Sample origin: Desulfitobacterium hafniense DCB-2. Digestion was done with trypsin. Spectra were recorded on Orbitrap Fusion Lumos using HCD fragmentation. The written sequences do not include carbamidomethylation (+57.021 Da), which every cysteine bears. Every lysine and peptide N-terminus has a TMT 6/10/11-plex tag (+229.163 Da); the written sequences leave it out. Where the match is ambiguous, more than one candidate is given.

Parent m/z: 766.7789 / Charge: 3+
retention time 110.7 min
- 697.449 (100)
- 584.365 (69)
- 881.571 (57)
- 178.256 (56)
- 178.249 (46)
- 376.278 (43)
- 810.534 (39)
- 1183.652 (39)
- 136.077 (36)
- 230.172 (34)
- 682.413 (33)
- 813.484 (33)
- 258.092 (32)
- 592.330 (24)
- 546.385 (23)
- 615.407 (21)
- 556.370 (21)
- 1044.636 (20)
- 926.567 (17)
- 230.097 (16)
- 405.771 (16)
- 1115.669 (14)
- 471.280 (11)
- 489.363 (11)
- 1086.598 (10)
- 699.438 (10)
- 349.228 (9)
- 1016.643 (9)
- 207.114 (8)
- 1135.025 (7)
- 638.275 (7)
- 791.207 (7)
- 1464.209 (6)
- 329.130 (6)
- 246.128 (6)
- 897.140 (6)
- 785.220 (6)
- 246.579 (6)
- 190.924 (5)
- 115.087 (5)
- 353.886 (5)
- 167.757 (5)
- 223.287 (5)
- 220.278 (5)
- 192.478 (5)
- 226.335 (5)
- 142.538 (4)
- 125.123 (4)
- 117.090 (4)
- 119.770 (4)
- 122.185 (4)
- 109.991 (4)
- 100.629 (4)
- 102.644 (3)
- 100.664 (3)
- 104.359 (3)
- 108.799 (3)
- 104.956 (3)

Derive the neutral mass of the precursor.
Subtract 1.00728 from the m/z and multiply the result by 3: 2297.315 Da.

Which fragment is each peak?
ion	m/z
imm. Y	136.08
internal PC-CO	230.10
whole tag	230.17
internal PC	258.09
internal APC	329.13
y1	376.28
b3	471.28
y2	489.36
y3	546.39
a4	556.37
b4	584.37
y8²⁺	592.33
internal PCINH(+15.99)	638.28
y4-NH3	682.41
b5	697.45
y4	699.44
b6	810.53
y5	813.48
b7	881.57
y6	926.57
a8	1016.64
b8	1044.64
y7	1086.60
b9	1115.67
y8	1183.65

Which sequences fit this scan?
* GPSIIIAYAPCINH(+15.99)GLK, probable

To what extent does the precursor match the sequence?
The expected m/z is 766.7730, making the error +7.7 ppm.

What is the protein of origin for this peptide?
Pyruvate:ferredoxin oxidoreductase (Dhaf_0054, B8FY18), residues 1065 to 1081.

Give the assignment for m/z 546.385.
The ion y3 accounts for m/z 546.385: the last 3 residues (GLK), charge 1+.